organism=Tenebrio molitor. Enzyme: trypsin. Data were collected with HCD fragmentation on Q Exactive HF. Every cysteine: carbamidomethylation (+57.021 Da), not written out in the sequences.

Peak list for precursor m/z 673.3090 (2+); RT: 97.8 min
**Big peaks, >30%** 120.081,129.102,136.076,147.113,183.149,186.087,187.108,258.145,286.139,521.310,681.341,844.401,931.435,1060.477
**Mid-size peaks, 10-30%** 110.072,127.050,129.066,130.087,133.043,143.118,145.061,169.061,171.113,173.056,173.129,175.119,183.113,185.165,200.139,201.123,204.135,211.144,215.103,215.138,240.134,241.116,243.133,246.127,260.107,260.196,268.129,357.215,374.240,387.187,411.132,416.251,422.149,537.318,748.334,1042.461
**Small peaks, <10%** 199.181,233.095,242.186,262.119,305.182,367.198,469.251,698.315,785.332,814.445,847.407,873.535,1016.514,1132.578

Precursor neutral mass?
1344.603 Da; that is (m/z − 1.00728) times 2.

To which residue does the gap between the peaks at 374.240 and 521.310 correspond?
That is a gap of 147.070, so it matches phenylalanine (F) (residue mass 147.068).

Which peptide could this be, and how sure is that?
1. N[+0.9840]GLESYCFNIK [very strong]

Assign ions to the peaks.
imm F	120.081
y1-H2O	129.102
y1-NH3	130.087
imm C(cam)	133.043
imm Y	136.076
int(GL-CO)	143.118
a2	145.061
y1	147.113
int(GL)	171.113
b2	173.056
int(LE-CO)	215.138
y2-H2O	242.186
int(LE)	243.133
a3	258.145
y2	260.196
int(FN)	262.119
b3-H2O	268.129
b3	286.139
y3-NH3	357.215
y3	374.240
int(GLES)	387.187
int(SYC)	411.132
int(CFN)	422.149
y4	521.310
y5	681.341
y6	844.401
y7	931.435
y8-H2O	1042.461
y8	1060.477

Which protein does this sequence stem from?
Heat shock 70 kDa protein cognate 4 (GEV33_012327, A0A8J6H9Z3), residues 994 to 1004.

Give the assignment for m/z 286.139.
The signal at m/z 286.139 is annotated b3: the first 3 residues (NGL), charge 1+.